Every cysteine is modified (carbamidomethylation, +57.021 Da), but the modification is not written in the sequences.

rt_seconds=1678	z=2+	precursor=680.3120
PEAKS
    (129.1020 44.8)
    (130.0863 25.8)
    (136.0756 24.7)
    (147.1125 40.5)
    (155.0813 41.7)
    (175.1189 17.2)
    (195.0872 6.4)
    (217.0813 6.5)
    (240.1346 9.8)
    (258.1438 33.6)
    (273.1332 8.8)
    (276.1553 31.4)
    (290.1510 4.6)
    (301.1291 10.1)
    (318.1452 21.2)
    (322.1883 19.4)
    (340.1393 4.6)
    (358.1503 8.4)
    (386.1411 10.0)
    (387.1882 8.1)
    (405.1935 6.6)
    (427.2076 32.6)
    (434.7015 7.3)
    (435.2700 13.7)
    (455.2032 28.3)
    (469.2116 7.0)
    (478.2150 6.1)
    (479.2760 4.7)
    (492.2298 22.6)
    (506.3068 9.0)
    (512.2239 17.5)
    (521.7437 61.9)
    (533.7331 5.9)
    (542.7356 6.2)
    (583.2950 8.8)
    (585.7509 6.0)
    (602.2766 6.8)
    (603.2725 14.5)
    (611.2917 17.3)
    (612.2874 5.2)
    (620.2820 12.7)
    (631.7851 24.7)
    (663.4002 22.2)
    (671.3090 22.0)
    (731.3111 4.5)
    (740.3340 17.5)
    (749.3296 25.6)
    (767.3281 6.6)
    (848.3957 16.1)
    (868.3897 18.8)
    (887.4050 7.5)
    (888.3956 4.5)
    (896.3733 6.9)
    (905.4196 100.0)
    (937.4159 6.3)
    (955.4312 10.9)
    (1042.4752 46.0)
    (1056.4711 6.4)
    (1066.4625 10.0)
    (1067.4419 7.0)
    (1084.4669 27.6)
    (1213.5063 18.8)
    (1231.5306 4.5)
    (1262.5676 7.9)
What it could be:
1. PGYHGVEQSEEK: 99%
Chemical formula: C58H86N16O22 | Calculated mass: 1358.6103 Da | Bonds covered: 11 of 11 | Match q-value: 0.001 | Protein: Biotin carboxylase (lpg1829, Q5ZUG9) | Protein's organism: Legionella pneumophila | Neutral mass: 1358.609 Da | Peptide ends: one end was not made by the enzyme
Assignments:
  905.4196 y_8
  521.7437 y_9^2
  1042.4752 y_9
  129.1020 y_1-H2O
  155.0813 b_2
  147.1125 y_1
  258.1438 y_2-H2O
  427.2076 a_4
  276.1553 y_2
  455.2032 b_4
  1084.4669 b_10
  130.0863 y_1-NH3
  749.3296 y_6
  631.7851 y_11^2
  136.0756 immonium Y
  492.2298 y_4
  671.3090 precursor-H2O^2
  318.1452 b_3
  868.3897 b_8
  1213.5063 b_11
  740.3340 b_7
  512.2239 b_5
  611.2917 b_6
  848.3957 y_7
  603.2725 y_10^2
  620.2820 y_5
  955.4312 b_9
  301.1291 int(YH)
  1066.4625 b_10-H2O
  273.1332 int(YH-CO)
  583.2950 a_6
  358.1503 int(GYH)
  387.1882 y_3-H2O
  1262.5676 y_11
  887.4050 y_8-H2O
  434.7015 b_8^2
  1067.4419 b_10-NH3
  469.2116 b_9-H2O^2
  602.2766 y_5-H2O
  405.1935 y_3
  217.0813 int(SE)
  1056.4711 a_10
  195.0872 int(HG)
  937.4159 b_9-H2O
  542.7356 b_10^2
  478.2150 b_9^2
  533.7331 b_10-H2O^2
  290.1510 a_3
  731.3111 y_6-H2O
  888.3956 y_8-NH3

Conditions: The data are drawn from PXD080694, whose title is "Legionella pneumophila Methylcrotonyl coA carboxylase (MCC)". The study's record names Legionella pneumophila subsp. pneumophila and Legionella pneumophila subsp. pneumophila str. Philadelphia 1. Protease used: trypsin. Acquisition was done on Orbitrap Exploris 240.